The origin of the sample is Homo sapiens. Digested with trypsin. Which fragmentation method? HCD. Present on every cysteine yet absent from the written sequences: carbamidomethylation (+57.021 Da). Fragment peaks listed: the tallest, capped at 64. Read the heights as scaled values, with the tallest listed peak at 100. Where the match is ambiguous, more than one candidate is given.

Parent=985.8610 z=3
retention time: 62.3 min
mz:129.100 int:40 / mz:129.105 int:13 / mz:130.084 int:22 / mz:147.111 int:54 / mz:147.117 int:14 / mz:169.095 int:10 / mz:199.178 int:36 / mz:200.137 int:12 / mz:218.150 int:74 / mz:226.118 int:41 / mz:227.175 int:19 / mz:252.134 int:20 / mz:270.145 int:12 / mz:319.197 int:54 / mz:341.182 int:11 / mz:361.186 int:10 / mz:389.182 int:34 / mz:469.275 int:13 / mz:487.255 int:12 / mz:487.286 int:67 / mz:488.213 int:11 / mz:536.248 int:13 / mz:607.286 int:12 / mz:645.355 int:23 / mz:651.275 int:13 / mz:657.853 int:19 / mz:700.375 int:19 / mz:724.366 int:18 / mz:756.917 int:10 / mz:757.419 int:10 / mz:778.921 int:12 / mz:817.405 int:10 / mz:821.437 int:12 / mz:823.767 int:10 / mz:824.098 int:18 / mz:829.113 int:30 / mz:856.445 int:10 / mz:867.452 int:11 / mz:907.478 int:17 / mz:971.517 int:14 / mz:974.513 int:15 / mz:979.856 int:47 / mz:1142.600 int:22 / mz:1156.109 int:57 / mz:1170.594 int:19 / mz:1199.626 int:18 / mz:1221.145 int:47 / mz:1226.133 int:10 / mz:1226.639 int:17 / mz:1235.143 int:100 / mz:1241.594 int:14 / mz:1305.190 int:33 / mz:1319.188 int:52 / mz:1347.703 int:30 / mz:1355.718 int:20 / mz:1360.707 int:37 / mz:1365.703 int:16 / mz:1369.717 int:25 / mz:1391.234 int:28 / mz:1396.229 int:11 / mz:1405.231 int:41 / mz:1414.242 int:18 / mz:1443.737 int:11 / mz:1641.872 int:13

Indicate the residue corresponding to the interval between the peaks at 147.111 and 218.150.
Gap 71.039: alanine (A), residue mass 71.037.

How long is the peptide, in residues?
The peptide has 27 residues.

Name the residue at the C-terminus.
Lysine, K.

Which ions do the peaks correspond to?
y1-18 129.100
y1-17 130.084
y1 147.111
int AP 169.095
a2 199.178
y2-18 200.137
y2 218.150
b2 227.175
int PAT-18 252.134
int PAT 270.145
y3 319.197
int APAT 341.182
y5-18 469.275
y10^2 487.255
y5 487.286
y7 645.355
y13^2 657.853
b12^2 700.375
b13^2 756.917
b13^2 M+1 757.419
y15^2 778.921
y9 817.405
b14^2 821.437
y24^3 867.452
y17^2 907.478
p-18^3 979.856
b10 1142.600
b20^2 1156.109
b21^2 1199.626
b22-18^2 1226.133
b22-17^2 1226.639
b22^2 1235.143
b24^2 1319.188
b25-18^2 1360.707
b25^2 1369.717
b26-18^2 1396.229
b26^2 1405.231
y14 1443.737
b14 1641.872

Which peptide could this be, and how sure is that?
LLEDSVSRLEKEIEVLERGDSAPATAK (firm, 99%)